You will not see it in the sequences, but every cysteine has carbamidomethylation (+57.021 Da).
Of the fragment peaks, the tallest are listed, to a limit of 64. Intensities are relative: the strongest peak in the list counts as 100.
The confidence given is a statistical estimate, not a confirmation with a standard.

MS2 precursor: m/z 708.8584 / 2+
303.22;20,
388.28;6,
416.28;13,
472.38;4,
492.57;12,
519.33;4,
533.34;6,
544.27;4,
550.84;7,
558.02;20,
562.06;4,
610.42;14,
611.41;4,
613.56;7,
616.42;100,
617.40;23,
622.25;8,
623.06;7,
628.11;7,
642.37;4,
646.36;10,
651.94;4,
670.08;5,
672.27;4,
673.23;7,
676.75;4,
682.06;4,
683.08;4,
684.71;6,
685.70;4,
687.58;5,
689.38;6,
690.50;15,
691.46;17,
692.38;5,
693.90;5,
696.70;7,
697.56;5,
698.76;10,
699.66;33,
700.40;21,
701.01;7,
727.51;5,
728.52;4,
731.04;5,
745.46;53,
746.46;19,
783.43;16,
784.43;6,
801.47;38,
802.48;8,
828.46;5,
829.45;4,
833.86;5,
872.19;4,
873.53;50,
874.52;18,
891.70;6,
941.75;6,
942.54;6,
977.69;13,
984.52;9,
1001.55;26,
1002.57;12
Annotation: 519.33 (y5); 616.42 (y6 +P); 745.46 (y7 +E); 873.53 (y8 +K); 1001.55 (y9 +Q); 558.02 (y10^2 +I); 303.22 (b2 +[Acetyl]-ME); 416.28 (b3 +I); 544.27 (b4 +Q); 801.47 (b6 +KE); 727.51 (y7-H2O); 984.52 (y9-NH3); 783.43 (b6-H2O); 388.28 (a3); 699.66 (precursor-H2O^2); 617.40 (y6 M+1); 746.46 (y7 M+1); 802.48 (b6 M+1); 874.52 (y8 M+1); 1002.57 (y9 M+1)
Hits:
1. [Acetyl]-MEIQKEPSGVTR: 0.99
Modified residues: acetylation on the N-terminus
Molecular formula: C59H101N17O21S
Monoisotopic mass: 1415.7079 Da
Mass error: -4.0 ppm
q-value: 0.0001
Neutral mass: 1415.702 Da
Residues the ladder does not order: M1-E2, S8-R12

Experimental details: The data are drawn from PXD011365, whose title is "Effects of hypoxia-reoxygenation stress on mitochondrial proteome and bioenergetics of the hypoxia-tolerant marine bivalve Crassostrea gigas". Sample source (organism): Magallana gigas. Recorded for this sample: material: gill mitochondria; extract: phosphoprotein-enriched mitochondrial proteins. Digestion enzyme: trypsin. The fragment scans are low resolution (about ±0.5 m/z).